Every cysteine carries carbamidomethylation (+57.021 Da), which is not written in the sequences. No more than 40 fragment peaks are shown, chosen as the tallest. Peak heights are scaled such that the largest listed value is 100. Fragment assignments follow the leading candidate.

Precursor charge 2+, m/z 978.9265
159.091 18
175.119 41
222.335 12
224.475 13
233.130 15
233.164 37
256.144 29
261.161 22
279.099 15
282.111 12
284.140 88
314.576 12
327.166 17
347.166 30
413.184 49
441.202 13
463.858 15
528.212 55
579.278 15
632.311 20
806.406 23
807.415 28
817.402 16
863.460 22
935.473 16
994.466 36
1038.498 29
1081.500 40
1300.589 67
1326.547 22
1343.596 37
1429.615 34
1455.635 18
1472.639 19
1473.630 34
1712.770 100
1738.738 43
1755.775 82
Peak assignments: 159.091 is Imm-W | 175.119 is y1 | 282.111 is b3-NH3 | 347.166 is y3 | 413.184 is internal PWE | 528.212 is internal PWED | 632.311 is y5 | 994.466 is y8 | 1081.500 is y9 | 1343.596 is y11 | 1472.639 is y12 | 1738.738 is y14-NH3 | 1755.775 is y14
Match: SNPWEDFSSQFNK[+43.0058]GDR
Certainty: probable, 90%
Mods: carbamylation on K13 | Elemental formula: C84H117N25O30 | Calculated mass: 1955.8398 Da | Error: -0.7 ppm | Matched intensity: 40% | Backbone bonds with an ion: 8 of 15 | Organism: Pseudomonas aeruginosa

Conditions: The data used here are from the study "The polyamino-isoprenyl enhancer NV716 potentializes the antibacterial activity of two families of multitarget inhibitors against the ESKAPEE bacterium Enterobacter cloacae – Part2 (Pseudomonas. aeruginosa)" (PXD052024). Sample origin: Pseudomonas aeruginosa BWHPSA046. Lysate (1 mg/mL) incubated with CyC32yne 200 µM or DMSO overnight; click reaction with desthiobiotin-PEG3-azide; acetone precipitation; streptavidin enrichment; in-gel trypsin digestion; nanoLC-MS/MS on Q Exactive Plus (HCD). Sample conditions: strain: PAO1; material: total cell lysate; extract: streptavidin enrichment of desthiobiotin-clicked proteins. Protease: trypsin. Mass spectrometer: Q Exactive Plus. Charge deconvolution was applied to those fragments whose charge was readable.